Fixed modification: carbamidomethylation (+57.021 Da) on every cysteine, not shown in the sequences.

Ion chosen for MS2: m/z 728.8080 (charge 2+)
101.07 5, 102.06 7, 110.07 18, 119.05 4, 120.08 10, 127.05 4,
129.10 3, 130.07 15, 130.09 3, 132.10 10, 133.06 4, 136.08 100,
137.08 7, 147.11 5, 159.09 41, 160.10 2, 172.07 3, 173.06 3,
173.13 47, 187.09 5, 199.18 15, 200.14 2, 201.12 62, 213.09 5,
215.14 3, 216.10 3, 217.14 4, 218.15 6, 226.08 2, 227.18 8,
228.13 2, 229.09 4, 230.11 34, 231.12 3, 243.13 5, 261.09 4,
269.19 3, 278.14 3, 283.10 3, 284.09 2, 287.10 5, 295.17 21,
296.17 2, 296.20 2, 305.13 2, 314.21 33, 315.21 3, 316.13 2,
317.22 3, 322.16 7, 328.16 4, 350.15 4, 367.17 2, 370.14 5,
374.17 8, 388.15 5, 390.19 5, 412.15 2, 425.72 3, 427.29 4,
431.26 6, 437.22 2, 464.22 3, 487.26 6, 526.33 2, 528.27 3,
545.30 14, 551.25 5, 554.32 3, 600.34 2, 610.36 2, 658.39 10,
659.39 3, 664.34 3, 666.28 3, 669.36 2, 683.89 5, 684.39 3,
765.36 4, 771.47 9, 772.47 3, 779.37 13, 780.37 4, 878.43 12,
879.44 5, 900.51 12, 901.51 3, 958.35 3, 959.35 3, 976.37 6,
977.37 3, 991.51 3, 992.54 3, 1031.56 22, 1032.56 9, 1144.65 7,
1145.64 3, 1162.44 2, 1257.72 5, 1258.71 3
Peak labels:
132.10	y1
317.22	a2
464.22	a3
1031.56	a8
Possible identities:
#1 YT[Phospho]M[Oxidation]NLLNIS[Phospho]VI	0.60
Observed mass: 1455.601 Da

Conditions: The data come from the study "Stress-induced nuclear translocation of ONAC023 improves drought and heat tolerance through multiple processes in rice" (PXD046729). Organism(s): Oryza sativa. Recorded for this sample: strain: Zhonghua 11 (japonica); material: seedlings; extract: anti-FLAG immunoprecipitation, in-gel trypsin digest. MS instrument: LTQ Orbitrap Velos. Fragment masses are of low resolution, good to about 0.5 m/z.